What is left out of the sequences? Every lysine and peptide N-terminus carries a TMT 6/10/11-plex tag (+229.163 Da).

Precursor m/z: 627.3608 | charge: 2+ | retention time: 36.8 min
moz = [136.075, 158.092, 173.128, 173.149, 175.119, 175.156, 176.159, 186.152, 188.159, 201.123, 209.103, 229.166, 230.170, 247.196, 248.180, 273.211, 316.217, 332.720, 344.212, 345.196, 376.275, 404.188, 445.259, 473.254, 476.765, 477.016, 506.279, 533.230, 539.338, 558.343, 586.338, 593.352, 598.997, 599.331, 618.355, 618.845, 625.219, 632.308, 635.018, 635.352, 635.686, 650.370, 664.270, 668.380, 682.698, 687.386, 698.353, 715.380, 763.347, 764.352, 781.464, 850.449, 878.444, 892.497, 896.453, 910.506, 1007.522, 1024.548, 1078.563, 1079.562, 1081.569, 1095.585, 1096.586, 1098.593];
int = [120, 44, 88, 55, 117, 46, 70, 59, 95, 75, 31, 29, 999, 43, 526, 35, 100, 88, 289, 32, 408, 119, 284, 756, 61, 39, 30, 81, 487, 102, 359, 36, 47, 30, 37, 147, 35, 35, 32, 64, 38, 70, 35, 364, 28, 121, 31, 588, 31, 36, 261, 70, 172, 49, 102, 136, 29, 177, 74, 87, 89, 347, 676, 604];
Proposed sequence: DAGLEYK
Confidence in the match: very likely
Mods: only the fixed ones
Molecular formula: C51[13C]8H94N10[15N]2O17
Calculated monoisotopic mass: 1252.7069 Da
Precursor mass error: +0.1 ppm
Share of listed intensity explained: 52%
Cleavages seen: 5 of 6
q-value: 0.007
Taxon: Drosophila melanogaster
Stretches of unproven order: A2-G3
Peaks accounted for:
m/z 136.075: immonium Y
m/z 230.170: whole tag
m/z 345.196: b1
m/z 376.275: y1
m/z 445.259: a3
m/z 473.254: b3
m/z 539.338: y2
m/z 558.343: a4
m/z 586.338: b4
m/z 618.355: parent-H2O++
m/z 618.845: parent-NH3++
m/z 650.370: y3-H2O
m/z 668.380: y3
m/z 687.386: a5
m/z 715.380: b5
m/z 781.464: y4
m/z 850.449: a6
m/z 878.444: b6
m/z 892.497: y6-NH3

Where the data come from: The sample derives from Drosophila melanogaster. Sample conditions: run type: fraction series; strain: w1118; material: thorax (skeletal muscle), male; mixed conditions: age 1 week and 8 weeks; fraction: 5. The enzyme used for digestion was trypsin. Instrument used: Orbitrap Fusion. Fragmentation used: HCD.